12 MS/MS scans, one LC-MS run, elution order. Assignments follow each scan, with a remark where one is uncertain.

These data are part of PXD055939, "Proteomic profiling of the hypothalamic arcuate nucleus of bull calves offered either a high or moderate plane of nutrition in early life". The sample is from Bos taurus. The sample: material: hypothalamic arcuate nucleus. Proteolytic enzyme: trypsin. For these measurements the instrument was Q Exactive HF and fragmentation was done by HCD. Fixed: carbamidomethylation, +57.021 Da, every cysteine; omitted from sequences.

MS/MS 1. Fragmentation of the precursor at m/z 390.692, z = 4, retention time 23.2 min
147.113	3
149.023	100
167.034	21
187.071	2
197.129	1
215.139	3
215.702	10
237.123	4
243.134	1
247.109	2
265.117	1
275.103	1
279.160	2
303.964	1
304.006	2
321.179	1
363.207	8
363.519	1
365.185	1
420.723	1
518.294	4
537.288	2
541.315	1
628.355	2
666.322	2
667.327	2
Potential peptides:
1. EYGEQIDPSTHRK 90%
Molecular formula: C66H102N20O24; Protein: Canopy 2 homolog (Zebrafish) (CNPY2, Q1LZ72); Residues: 91-103; Observed mass: 1558.739 Da; Stretches of unproven order: E1-I6, T10-R12
Assignments: 363.207: y6 2+; 147.113: y1; 628.355: y5; 265.117: a2; 541.315: y4; 420.723: y7 2+; 275.103: b2-H2O

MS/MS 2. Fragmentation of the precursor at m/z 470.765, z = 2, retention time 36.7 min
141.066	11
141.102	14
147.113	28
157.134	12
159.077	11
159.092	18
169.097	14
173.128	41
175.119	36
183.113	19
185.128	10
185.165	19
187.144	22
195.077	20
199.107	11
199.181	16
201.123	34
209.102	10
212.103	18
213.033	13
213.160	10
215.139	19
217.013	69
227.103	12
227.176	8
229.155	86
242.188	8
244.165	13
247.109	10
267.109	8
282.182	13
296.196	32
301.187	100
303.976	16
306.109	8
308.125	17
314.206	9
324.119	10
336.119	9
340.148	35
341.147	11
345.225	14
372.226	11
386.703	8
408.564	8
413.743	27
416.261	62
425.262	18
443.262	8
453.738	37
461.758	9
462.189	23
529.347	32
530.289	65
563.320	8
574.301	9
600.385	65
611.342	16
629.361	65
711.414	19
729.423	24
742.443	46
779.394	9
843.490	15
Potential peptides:
1. NPEALAAVR 99%
Molecular formula: C40H69N13O13; Protein: Prostacyclin synthase (PTGIS, Q29626); Residues: 302-310; Observed mass: 939.515 Da; Stretches of unproven order: A7-V8
Assignments: 600.385: y6; 416.261: y4; 175.119: y1; 529.347: y5; 413.743: y8 2+; 729.423: y7; 195.077: b2-NH3; 711.414: y7-H2O; 212.103: b2; 345.225: y3; 341.147: b3; 324.119: b3-NH3; 461.758: precursor-H2O 2+

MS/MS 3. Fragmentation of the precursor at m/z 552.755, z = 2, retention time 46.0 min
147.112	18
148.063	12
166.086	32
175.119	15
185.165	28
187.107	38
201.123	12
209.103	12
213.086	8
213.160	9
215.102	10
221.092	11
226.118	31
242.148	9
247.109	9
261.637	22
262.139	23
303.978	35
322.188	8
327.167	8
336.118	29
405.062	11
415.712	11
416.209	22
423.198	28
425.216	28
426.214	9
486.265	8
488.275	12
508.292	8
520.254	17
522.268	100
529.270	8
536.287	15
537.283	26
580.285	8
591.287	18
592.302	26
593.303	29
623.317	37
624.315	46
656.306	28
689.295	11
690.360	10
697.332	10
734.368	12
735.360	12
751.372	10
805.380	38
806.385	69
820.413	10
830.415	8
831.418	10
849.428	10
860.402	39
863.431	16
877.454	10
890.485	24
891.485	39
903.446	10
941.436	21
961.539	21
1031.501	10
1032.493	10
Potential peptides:
1. YGDLSAM(ox)GFK 90%
Molecular formula: C49H73N11O16S; Protein: Long-chain-fatty-acid--CoA ligase ACSBG1 (ACSBG1, Q2KHW5); Residues: 99-108; Observed mass: 1103.495 Da; Stretches of unproven order: S5-F9
Assignments: 336.118: b3; 656.306: y6; 941.436: y9; 147.112: y1; 221.092: b2; 751.372: y7-H2O; 820.413: y8-CH4SO
Looks chimeric with: DVAHLGPDPQTPYSR [z=3] - 175.119: y1; 215.102: b2; 423.198: b4; 425.216: y3; 522.268: y4; 593.303: b6; 623.317: y5; 805.380: b8

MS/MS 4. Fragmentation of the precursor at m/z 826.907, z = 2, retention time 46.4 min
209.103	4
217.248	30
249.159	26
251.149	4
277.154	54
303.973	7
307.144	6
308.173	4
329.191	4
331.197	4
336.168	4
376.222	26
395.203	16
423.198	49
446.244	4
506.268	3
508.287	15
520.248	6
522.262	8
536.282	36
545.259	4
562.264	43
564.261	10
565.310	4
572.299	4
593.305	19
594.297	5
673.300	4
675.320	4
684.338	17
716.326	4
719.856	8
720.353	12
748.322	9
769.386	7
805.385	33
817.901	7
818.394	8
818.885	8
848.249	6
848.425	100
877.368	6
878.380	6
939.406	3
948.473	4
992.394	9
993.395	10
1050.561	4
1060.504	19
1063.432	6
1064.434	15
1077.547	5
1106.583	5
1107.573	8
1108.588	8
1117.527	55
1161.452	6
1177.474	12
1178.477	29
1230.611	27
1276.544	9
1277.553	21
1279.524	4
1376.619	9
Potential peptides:
1. DVAHLGPDPQTPYSR 99%
Molecular formula: C72H109N21O24; Protein: Dihydropyrimidinase-related protein 2 (DPYSL2, A0A3Q1MFI5); Residues: 70-84; Observed mass: 1651.799 Da; Stretches of unproven order: P7-D8, P9-T11, P12-R15
Assignments: 848.425: y7; 1117.527: y10; 423.198: b4; 536.282: b5; 805.385: b8; 1230.611: y11; 1060.504: y9; 593.305: b6; 684.338: y12 2+; 395.203: a4; 508.287: a5; 720.353: y13 2+ 13C; 818.394: precursor-NH3 2+; 522.262: y4; 719.856: y13 2+; 817.901: precursor-H2O 2+; 769.386: y14 2+; 251.149: int HL; 209.103: int AH; 565.310: a6; 308.173: int VAH
Looks chimeric with: YLVVNADEGEPGTCK [z=2] - 277.154: b2; 307.144: y2; 376.222: b3; 562.264: y5; 877.368: y8; 992.394: y9; 1063.432: y10; 1177.474: y11; 1276.544: y12

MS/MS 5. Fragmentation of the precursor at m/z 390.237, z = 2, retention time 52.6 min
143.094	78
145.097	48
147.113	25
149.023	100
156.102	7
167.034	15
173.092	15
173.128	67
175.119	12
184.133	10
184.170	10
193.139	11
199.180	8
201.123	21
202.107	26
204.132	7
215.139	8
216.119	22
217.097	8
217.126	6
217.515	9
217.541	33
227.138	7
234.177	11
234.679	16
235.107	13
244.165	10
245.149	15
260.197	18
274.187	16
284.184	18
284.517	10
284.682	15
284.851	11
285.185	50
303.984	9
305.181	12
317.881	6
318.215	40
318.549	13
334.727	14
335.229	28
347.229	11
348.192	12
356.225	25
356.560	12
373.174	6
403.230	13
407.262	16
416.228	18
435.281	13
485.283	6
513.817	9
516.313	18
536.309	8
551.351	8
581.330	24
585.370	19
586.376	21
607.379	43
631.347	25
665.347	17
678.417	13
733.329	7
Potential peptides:
1. TASIFLK 90%
Molecular formula: C37H62N8O10; Observed mass: 778.459 Da; Stretches of unproven order: S3-I4
Assignments: 145.097: a2; 607.379: y5; 147.113: y1; 260.197: y2; 407.262: y3; 173.092: b2; 678.417: y6

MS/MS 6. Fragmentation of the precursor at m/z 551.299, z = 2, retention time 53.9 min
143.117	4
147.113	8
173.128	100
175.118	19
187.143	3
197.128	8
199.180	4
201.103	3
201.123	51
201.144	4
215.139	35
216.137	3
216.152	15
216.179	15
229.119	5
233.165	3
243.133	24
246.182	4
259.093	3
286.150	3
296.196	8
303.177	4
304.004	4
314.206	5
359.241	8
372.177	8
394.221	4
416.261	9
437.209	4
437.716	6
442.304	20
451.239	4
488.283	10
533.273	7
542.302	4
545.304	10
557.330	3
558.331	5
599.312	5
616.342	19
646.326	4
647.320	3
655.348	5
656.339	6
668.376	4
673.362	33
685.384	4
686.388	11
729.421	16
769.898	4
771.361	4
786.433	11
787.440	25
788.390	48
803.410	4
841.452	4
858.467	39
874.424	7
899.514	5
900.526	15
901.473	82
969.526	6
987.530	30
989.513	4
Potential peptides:
1. SILDQELQR 99%
Molecular formula: C46H80N14O17; Protein: Plectin (PLEC, A0A3Q1MRS3); Residues: 2370-2378; Observed mass: 1100.583 Da; Stretches of unproven order: S1-I2
Assignments: 173.128: a2; 901.473: y7; 201.123: b2; 788.390: y6; 215.139: int EL-CO; 673.362: y5; 243.133: int EL; 175.118: y1; 545.304: y4; 416.261: y3; 296.196: b3-H2O; 656.339: y5-NH3; 229.119: int LD; 314.206: b3; 655.348: y5-H2O; 303.177: y2; 771.361: y6-NH3; 451.239: y7 2+; 286.150: y2-NH3

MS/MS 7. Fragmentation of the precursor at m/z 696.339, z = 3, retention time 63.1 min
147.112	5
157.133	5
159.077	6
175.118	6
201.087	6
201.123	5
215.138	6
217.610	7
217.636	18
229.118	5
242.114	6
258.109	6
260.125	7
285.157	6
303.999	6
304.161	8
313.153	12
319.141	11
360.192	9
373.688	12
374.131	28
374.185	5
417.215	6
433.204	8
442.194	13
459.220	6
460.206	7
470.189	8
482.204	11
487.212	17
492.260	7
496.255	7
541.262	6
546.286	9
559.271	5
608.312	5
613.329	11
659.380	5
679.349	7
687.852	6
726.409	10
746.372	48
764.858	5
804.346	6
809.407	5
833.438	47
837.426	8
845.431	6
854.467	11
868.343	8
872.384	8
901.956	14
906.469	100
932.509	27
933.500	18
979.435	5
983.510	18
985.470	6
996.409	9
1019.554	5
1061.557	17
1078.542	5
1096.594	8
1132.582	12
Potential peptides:
1. MGGETPELGLEQVPQDASTK 90%
Molecular formula: C87H143N23O34S; Protein: Apoptosis regulator BAX (BAX, O02703); Residues: 38-57; Observed mass: 2085.995 Da; Stretches of unproven order: M1-G9, E11-Q12, P14-T19
Assignments: 746.372: y7; 373.688: y7 2+; 872.384: b9; 985.470: b10; 845.431: y8; 147.112: y1; 608.312: y11 2+
Looks chimeric with: TGTAEVSSILEER [z=2] - 159.077: b2; 175.118: y1; 260.125: b3; 304.161: y2; 433.204: y3; 460.206: b5; 546.286: y4; 559.271: b6; 833.438: y7; 932.509: y8; 1132.582: y10

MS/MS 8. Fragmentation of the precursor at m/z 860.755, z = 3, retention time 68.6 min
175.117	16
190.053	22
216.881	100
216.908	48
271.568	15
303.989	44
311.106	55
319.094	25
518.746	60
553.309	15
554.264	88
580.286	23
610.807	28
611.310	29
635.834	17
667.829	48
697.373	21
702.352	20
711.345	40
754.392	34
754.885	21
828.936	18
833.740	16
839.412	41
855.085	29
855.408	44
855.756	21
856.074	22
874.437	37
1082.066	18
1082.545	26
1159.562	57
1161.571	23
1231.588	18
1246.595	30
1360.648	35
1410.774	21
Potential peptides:
1. (ac)-M(ox)EVPRLDHALNSPTSPCEEVIK 90%
Molecular formula: C109H178N30O38S2; Protein: Phytanoyl-CoA hydroxylase interacting protein-like (PHYHIPL, Q32L96); Residues: 1-22; Observed mass: 2579.243 Da; Stretches of unproven order: V3-H8, P13-S15, P16-K22
Assignments: 554.264: b9 2+; 518.746: b8 2+; 1159.562: y10; 667.829: b11 2+; 711.345: b12 2+; 874.437: y7; 1360.648: y12; 1246.595: y11; 611.310: b10 2+ 13C; 855.085: precursor-NH3 3+; 610.807: b10 2+; 319.094: b2; 580.286: y10 2+; 190.053: b1

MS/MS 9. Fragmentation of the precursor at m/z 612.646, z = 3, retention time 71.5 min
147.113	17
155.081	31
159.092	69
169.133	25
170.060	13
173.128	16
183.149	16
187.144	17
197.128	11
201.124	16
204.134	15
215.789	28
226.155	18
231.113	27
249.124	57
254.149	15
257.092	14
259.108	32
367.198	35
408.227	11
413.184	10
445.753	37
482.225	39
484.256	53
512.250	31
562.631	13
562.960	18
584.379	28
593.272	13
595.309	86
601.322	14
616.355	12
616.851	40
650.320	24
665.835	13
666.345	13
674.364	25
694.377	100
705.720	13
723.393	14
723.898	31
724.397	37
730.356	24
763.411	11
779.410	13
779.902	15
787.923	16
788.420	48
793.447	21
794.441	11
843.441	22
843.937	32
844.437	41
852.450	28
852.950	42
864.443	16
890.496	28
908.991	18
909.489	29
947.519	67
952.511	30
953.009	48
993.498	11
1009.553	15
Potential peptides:
1. TIRPM(ox)DIETIEGSVMK 90%
Molecular formula: C77H134N20O27S2; Protein: Pyruvate dehydrogenase E1 component subunit beta, mitochondrial (PDHB, P11966); Residues: 270-285; Observed mass: 1834.916 Da; Stretches of unproven order: T1-D6, E11-V14
Assignments: 730.356: b6; 650.320: y6; 843.441: b7; 147.113: y1; 187.144: a2; 864.443: y8; 779.902: b14 2+; 993.498: y9; 197.128: b2-H2O; 763.411: y7

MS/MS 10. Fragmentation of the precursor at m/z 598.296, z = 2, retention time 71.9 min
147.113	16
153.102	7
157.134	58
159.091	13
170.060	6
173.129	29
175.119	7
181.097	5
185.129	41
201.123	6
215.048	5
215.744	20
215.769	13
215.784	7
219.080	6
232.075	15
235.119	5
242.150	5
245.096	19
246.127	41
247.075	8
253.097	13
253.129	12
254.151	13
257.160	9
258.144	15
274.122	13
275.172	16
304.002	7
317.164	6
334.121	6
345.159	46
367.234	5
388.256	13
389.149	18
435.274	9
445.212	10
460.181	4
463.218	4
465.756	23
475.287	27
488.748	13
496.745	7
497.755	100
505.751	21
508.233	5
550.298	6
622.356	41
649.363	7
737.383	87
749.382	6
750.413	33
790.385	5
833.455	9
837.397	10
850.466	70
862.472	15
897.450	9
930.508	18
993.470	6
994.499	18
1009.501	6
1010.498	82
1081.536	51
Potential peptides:
1. WM(ox)IIQEMTK 90%
Molecular formula: C53H86N12O15S2; Observed mass: 1194.577 Da; Stretches of unproven order: I4-T8
Assignments: 147.113: y1; 862.472: y7; 159.091: immonium W; 496.745: y8-NH3 2+; 749.382: y6; 334.121: b2; 1009.501: y8
Looks chimeric with: SIPM(ox)TVDFIR [z=2] - 175.119: y1; 201.123: b2; 445.212: b4; 550.298: y4; 649.363: y5; 750.413: y6; 897.450: y7; 994.499: y8

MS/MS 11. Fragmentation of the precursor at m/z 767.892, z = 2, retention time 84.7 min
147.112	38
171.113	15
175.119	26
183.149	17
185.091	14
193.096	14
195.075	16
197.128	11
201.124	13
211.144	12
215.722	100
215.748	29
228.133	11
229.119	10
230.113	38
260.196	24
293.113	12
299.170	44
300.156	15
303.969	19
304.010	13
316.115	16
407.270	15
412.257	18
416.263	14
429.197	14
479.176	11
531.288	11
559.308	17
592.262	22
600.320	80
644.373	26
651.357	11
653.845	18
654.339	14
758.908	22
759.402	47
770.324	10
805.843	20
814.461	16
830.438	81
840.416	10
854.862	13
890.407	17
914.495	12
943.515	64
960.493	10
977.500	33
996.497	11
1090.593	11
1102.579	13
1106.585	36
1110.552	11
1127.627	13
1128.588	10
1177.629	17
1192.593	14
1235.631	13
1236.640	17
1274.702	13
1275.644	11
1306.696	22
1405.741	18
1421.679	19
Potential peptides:
1. IGEEYIADLDQLR 99%
Molecular formula: C67H107N17O24; Protein: Glycogen phosphorylase, muscle form (PYGM, P79334); Residues: 508-520; Observed mass: 1533.769 Da; Stretches of unproven order: Q11-L12
Assignments: 830.438: y7; 943.515: y8; 759.402: y6; 1106.585: y9; 175.119: y1; 644.373: y5; 592.262: b5; 1421.679: y12; 1236.640: y10 13C; 316.115: int GEE; 171.113: b2; 300.156: b3; 416.263: y3; 429.197: b4; 1235.631: y10; 531.288: y4; 479.176: int GEEY

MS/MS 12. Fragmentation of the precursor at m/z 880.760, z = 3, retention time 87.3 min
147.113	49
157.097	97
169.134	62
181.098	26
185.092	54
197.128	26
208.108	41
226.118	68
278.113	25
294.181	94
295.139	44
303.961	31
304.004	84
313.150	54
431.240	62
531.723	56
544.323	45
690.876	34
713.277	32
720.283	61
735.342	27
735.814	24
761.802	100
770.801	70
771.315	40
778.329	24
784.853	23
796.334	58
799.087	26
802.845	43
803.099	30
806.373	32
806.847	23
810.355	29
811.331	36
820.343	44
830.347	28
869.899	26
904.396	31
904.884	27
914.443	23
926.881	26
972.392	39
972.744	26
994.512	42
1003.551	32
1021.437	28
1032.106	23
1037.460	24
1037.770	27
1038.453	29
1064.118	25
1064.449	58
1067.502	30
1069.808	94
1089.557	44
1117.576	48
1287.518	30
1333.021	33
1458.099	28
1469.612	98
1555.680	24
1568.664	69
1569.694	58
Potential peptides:
1. QDLFAVDTQM(ox)GTVTPLTAGGSGGSWK 60%
Observed mass: 2639.258 Da
Assignments: 147.113: y1; 1117.576: y12; 806.373: y9; 735.342: y8